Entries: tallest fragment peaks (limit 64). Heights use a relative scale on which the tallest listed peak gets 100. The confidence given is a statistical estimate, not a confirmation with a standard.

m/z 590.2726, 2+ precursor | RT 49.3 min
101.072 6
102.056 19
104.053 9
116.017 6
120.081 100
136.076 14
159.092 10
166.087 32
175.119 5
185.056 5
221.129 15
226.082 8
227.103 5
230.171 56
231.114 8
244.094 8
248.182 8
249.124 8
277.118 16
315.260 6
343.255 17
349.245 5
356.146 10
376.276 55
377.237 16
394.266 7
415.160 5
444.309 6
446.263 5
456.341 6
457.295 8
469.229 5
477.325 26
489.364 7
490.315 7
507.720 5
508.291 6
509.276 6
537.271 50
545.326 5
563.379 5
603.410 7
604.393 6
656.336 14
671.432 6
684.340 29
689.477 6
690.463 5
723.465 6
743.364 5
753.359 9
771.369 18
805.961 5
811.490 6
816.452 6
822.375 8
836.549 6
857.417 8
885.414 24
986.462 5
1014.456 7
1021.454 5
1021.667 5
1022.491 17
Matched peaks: 102.056 [Imm-E], 120.081 [Imm-F], 166.087 [y1], 230.171 [whole tag], 277.118 [y2-H2O], 349.245 [a1], 377.237 [b1], 509.276 [a2], 537.271 [b2], 684.340 [b3], 753.359 [b4-H2O], 771.369 [b4], 857.417 [a5], 885.414 [b5], 986.462 [a6], 1014.456 [b6]
Potential peptides:
* [+229.1629]-FC[+57.0215]FSNEF - 98%
Formula: C52[13C]4H75N10[15N]O15S | Calculated monoisotopic mass: 1178.5269 Da | Precursor mass error: +3.1 ppm | Backbone bonds with an ion: 6 of 6 | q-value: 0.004 | Termini: one end was not made by the enzyme

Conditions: The sample is from Rattus norvegicus. Sample details: material: adenohypophysis; multiplexed conditions: negative control and GnRH (gonadorelin) treated. Cleavage enzyme: trypsin. Precursors were fragmented using HCD; instrument: Q Exactive HF.